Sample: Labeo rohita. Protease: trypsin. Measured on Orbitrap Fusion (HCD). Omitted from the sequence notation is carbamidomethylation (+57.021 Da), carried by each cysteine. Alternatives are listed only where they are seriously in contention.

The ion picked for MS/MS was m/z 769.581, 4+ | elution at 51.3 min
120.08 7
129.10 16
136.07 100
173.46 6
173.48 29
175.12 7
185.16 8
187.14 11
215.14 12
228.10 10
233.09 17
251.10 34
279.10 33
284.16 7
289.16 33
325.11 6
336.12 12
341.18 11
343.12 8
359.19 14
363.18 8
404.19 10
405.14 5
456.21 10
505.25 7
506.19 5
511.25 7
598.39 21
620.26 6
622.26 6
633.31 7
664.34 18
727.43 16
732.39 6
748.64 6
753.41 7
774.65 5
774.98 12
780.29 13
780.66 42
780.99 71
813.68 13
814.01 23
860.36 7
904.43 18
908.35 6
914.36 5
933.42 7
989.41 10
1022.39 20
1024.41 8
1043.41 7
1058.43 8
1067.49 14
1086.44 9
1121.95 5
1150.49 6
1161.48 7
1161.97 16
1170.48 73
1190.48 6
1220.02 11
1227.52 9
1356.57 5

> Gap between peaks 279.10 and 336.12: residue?
The residue mass of glycine (G) is 57.02, which matches the gap of 57.02.

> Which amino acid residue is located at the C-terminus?
Residue: arginine (R).

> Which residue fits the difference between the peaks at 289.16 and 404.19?
With a residue mass of 115.03, aspartate (D) matches the gap of 115.03.

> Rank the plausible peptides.
1. YDGSTIVPAGHGSDYEEFKNQCTDDNR [99%]

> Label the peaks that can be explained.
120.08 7 imm(F)
129.10 16 n/a
136.07 100 imm(Y)
173.46 6 n/a
173.48 29 n/a
175.12 7 y1
185.16 8 n/a
187.14 11 internal-TI-CO
215.14 12 internal-TI
228.10 10 n/a
233.09 17 n/a
251.10 34 a2
279.10 33 b2
284.16 7 n/a
289.16 33 y2
325.11 6 n/a
336.12 12 b3
341.18 11 n/a
343.12 8 n/a
359.19 14 internal-GSTI
363.18 8 internal-PAGH
404.19 10 y3
405.14 5 b4-H2O
456.21 10 n/a
505.25 7 n/a
506.19 5 b5-H2O
511.25 7 n/a
598.39 21 n/a
620.26 6 y5
622.26 6 n/a
633.31 7 n/a
664.34 18 n/a
727.43 16 n/a
732.39 6 n/a
748.64 6 n/a
753.41 7 n/a
774.65 5 n/a
774.98 12 n/a
780.29 13 y6
780.66 42 y20^3+
780.99 71 y20^3+ M+1
813.68 13 y21^3+
814.01 23 y21^3+ M+1
860.36 7 n/a
904.43 18 b9
908.35 6 y7
914.36 5 n/a
933.42 7 n/a
989.41 10 y16^2+
1022.39 20 y8
1024.41 8 n/a
1043.41 7 n/a
1058.43 8 n/a
1067.49 14 n/a
1086.44 9 y18^2+
1121.95 5 y19^2+
1150.49 6 y9
1161.48 7 y20-H2O^2+
1161.97 16 y20-NH3^2+
1170.48 73 y20^2+
1190.48 6 n/a
1220.02 11 y21^2+
1227.52 9 n/a
1356.57 5 n/a

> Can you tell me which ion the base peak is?
For m/z 136.07, the assignment is imm(Y): the immonium ion of tyrosine.

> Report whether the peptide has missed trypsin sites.
Yes; the enzyme missed 1, after K19.

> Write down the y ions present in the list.
y1, y2, y3, y5, y6, y7, y8, y9, y16, y18, y19, y20 and y21.